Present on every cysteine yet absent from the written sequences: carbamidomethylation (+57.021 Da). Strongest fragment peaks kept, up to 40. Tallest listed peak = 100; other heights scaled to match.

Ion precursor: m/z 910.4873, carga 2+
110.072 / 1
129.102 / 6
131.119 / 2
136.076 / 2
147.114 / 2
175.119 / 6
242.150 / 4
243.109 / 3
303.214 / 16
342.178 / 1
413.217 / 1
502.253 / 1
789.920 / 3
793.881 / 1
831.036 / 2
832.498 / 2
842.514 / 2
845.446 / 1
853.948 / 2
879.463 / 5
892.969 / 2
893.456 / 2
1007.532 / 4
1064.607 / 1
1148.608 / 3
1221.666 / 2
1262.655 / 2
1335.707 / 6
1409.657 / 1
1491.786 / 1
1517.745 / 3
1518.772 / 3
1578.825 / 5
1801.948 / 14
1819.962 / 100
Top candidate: LQSGVNTLQGFKEDKR
Estimated confidence: 99%
Calculated mass: 1818.9588 Da
Intensity explained: 74%
Backbone bonds with an ion: 9 of 15
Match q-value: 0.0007
From protein: Bromodomain containing 7 (BRD7, A0A8V1A341)
Protein's organism: Gallus gallus
Precursor neutral mass: 1818.960 Da
Order taken from the database: G4-V5, T7-L8, G10-D14
Annotation:
175.119,y(1)
242.150,b(2)
303.214,y(2)
789.920,y(14)^2
845.446,y(15)-NH3^2
853.948,y(15)^2
879.463,y(7)
1007.532,y(8)
1221.666,y(10)
1335.707,y(11)
1491.786,y(13)
1517.745,b(14)
1578.825,y(14)
1819.962,p

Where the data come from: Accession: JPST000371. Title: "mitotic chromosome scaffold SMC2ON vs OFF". The biological material was derived from Gallus gallus. Conditions of this sample: material: mitotic chromosome scaffold; silac mix: SMC2 on versus SMC2 off. The protease used was trypsin. Acquisition was done on LTQ Orbitrap Velos.